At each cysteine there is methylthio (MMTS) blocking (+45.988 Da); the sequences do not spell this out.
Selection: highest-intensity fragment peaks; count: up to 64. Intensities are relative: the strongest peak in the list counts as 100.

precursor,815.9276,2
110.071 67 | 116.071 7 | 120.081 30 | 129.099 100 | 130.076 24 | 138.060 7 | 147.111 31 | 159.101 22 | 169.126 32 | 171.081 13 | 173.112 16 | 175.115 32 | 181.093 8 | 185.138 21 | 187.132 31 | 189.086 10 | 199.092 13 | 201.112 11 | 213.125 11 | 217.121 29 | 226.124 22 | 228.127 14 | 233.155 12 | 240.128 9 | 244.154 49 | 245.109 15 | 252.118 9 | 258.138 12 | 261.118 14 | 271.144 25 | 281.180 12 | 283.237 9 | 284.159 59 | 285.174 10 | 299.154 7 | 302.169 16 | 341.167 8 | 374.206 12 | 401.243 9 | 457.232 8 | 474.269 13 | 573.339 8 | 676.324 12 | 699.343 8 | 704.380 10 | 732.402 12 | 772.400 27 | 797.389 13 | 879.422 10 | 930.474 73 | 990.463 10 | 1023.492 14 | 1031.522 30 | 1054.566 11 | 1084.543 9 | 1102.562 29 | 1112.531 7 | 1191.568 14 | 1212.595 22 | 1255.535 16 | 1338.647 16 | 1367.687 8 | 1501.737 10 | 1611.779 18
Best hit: STLVQATPEMVQQAK (0.99)
PTMs: none; Error: +0.6 ppm; Matched intensity: 28%; Bond coverage: 11 of 14; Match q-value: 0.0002; Measured neutral mass: 1629.841 Da; Residues the ladder does not order: P8-E9, Q12-A14
Labelled peaks: 147.11 is y1; 189.09 is b2; 284.16 is b3-H2O; 302.17 is b3; 401.24 is b4; 457.23 is y4-NH3; 474.27 is y4; 573.34 is y5; 704.38 is y6; 772.40 is y14++; 930.47 is y8; 1031.52 is y9; 1084.54 is y10-H2O; 1102.56 is y10; 1212.60 is y11-H2O

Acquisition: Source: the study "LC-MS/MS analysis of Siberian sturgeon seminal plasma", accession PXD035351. Sample organism: Acipenser baerii. Proteomic characterisation of seminal plasma from mature male Siberian sturgeon after hormone-induced spermiation, combining gel-free LC-MS/MS with 2DE and blue native/SDS-PAGE. There are no experimental groups; six males were sampled and each sample was acquired over several MS1 scan ranges. Seminal plasma by double centrifugation, 3 kDa concentration; TCEP reduction, MMTS alkylation, trypsin digestion, HLB desalting; Evosep One with C18 column, Orbitrap Exploris 480 DDA HCD, four MS1 ranges (350-600, 600-800, 800-1400, 350-1400 m/z). The sample: material: seminal plasma; treatment: LH-RH injection. Digestion enzyme: trypsin. Recorded on Orbitrap Exploris 480.